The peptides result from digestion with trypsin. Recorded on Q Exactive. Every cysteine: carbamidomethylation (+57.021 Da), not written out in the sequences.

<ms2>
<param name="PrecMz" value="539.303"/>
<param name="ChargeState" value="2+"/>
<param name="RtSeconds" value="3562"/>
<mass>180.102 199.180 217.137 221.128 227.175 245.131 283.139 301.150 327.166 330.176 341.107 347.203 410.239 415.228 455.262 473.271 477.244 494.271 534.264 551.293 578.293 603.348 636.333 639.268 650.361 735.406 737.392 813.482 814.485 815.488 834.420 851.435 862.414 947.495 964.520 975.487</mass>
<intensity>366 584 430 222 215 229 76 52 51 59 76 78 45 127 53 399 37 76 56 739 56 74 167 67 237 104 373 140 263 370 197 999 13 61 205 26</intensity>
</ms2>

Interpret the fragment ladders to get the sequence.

With m/z 539.303 and charge 2+, the precursor has a neutral mass of 1076.591 Da.

y ions: C-terminus first, starting mass water plus a proton (19.018):
y 347.203: +328.185 = a stretch that the mass alone does not identify
y 494.271: +147.068 = F
y 551.293: +57.022 = G
y 650.361: +99.068 = V
y 737.392: +87.031 = S
y 851.435: +114.043 = N
y 964.520: +113.085 = L/I
Remainder from the last y ion to MH+: 113.08 = L/I

From these steps alone: LLNSVGF{328.185}. Mass does not tell L from I, so L stands for either.

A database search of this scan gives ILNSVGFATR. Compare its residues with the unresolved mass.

ATR weighs 328.186, for the gap of 328.185.
Whole peptide: calculated 1076.598 Da, measured 1076.591.

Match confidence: firm
Peak annotations: 851.435: y8, 551.293: y5, 199.180: a2, 737.392: y7, 650.361: y6, 227.175: b2, 964.520: y9, 347.203: y3, 494.271: y4, 283.139: int NSV-H2O, 947.495: y9-NH3, 330.176: y3-NH3, 534.264: y5-NH3, 301.150: int NSV, 410.239: b4-H2O, 477.244: y4-NH3